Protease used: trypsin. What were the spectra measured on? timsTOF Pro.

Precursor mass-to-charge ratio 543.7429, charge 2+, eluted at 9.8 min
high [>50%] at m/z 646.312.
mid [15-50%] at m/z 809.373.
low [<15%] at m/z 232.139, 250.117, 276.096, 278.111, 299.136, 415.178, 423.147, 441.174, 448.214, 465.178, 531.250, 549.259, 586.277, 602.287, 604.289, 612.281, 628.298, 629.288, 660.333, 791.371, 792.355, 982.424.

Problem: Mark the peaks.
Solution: 232.139 is y2+; 250.117 is a2+; 278.111 is b2+; 415.178 is internal PTTD; 441.174 is b3+; 448.214 is y4+; 531.250 is y5-H2O+; 549.259 is y5+; 628.298 is y6-H2O+; 629.288 is y6-NH3+; 646.312 is y6+; 809.373 is y7+

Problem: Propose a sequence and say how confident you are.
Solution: NYYPTTDGR
Match confidence: 99%
Alternative assignments: none